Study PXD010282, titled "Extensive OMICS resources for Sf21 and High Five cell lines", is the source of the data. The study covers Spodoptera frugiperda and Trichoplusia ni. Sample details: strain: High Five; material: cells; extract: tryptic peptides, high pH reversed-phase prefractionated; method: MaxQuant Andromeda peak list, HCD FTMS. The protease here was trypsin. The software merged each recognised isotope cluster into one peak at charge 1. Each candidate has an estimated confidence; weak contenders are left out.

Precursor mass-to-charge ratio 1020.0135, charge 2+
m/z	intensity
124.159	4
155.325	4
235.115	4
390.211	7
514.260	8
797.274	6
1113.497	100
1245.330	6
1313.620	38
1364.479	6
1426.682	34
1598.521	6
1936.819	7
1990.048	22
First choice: TVQNAVITVP[+15.9949]AYFNDSQR
Probability: 0.35
Not ruled out: none found
Neutral mass: 2038.012 Da
Marked peaks:
124.159	4	none
155.325	4	none
235.115	4	none
390.211	7	y3
514.260	8	b5
797.274	6	none
1113.497	100	y9
1245.330	6	none
1313.620	38	y11
1364.479	6	none
1426.682	34	y12
1598.521	6	none
1936.819	7	none
1990.048	22	none